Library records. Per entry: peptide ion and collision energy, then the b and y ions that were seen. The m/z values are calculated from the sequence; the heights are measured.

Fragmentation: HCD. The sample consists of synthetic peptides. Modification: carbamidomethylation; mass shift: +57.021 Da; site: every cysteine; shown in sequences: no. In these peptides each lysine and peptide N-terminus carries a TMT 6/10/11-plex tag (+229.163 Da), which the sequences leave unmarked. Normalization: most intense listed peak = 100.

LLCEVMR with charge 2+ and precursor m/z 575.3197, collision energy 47
175.119 100 y1
306.159 14 y2
343.254 59 b1
405.228 24 y3
456.338 53 b2
534.270 6 y4
616.369 39 b3
694.301 7 y5
745.412 46 b4
807.385 11 y6
844.480 4 b5

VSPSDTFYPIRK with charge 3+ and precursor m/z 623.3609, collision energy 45
266.692 1 y2^2
329.239 65 b1
371.760 11 y4^2
376.276 58 y1
416.271 61 b2
453.292 6 y5^2
526.826 4 y6^2
532.377 4 y2
577.350 28 y7^2
600.355 14 b4
634.864 2 y8^2
645.461 2 y3
678.380 4 y9^2
715.382 100 b5
726.906 13 y10^2
742.514 23 y4
770.422 11 y11^2
816.430 37 b6
905.577 10 y5
963.498 16 b7
1052.645 6 y6
1126.562 4 b8
1153.693 11 y7
1268.720 3 y8
1336.699 2 b10
1355.752 9 y9
1452.805 5 y10
1539.837 4 y11

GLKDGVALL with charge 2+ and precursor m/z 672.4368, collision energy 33
245.186 3 y2
287.192 2 b1
400.276 2 b2
436.784 78 b4^2
465.295 6 b5^2
514.829 41 b6^2
550.347 95 b7^2
606.889 100 b8^2
872.561 2 b4
944.598 2 y7
1028.651 3 b6
1057.682 2 y8
1099.688 2 b7

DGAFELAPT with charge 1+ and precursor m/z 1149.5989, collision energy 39
217.118 11 y2
345.197 36 b1
401.239 1 y4
402.219 32 b2
473.256 76 b3
620.324 58 b4
748.388 2 y7
749.367 100 b5
862.451 18 b6
933.488 4 b7

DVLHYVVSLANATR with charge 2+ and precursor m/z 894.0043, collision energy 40
175.119 34 y1
276.167 6 y2
345.197 100 b1
347.204 7 y3
444.266 65 b2
528.308 6 b7^2
532.284 9 y5
557.350 56 b3
645.368 9 y6
694.409 46 b4
732.400 18 y7
831.468 22 y8
857.472 20 b5
930.537 30 y9
956.540 10 b6
1093.600 39 y10
1230.659 25 y11
1343.743 12 y12
1442.811 10 y13

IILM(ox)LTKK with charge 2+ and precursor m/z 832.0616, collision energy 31
343.254 100 b1
376.276 46 y1
456.338 79 b2
474.336 8 y4^2
547.854 7 y5^2
569.422 57 b3
604.396 12 y6^2
644.427 21 b7^2
660.938 24 y7^2
716.458 24 b4
733.534 26 y2
829.542 13 b5
834.581 42 y3
930.590 12 b6
947.665 42 y4
1094.701 26 y5
1207.785 43 y6
1287.847 9 b7
1320.869 43 y7

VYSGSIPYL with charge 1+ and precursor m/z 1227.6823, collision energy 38
295.165 10 y2
329.239 88 b1
392.218 8 y3
492.302 34 b2
579.334 23 b3
636.355 44 b4
723.387 100 b5
836.472 7 b6

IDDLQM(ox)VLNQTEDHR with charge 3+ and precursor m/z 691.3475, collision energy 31
175.119 18 y1
312.178 67 y2
343.254 2 b1
427.205 7 y3
450.202 12 y7^2
458.281 2 b2
506.744 21 y8^2
556.247 14 y4
573.308 51 b3
629.796 4 y10^2
657.295 39 y5
686.392 53 b4
785.354 28 y6
814.451 84 b5
899.397 100 y7
961.486 56 b6
1012.481 70 y8
1060.555 26 b7
1111.549 18 y9
1173.639 7 b8
1258.584 5 y10

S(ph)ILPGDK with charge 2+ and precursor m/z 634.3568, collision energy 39
323.192 5 y4^2
376.276 59 y1
397.169 16 b1
491.303 4 y2
510.253 2 b2
548.324 9 y3
623.337 8 b3
645.377 100 y4
758.461 14 y5
871.545 4 y6
892.438 1 b6

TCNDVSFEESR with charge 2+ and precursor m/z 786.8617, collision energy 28
262.151 100 y2
391.194 25 y3
819.387 25 b5
1311.572 25 b9

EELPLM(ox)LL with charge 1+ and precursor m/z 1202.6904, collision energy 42
359.213 49 b1
488.255 100 b2
601.339 26 b3
698.392 10 b4
811.476 5 b5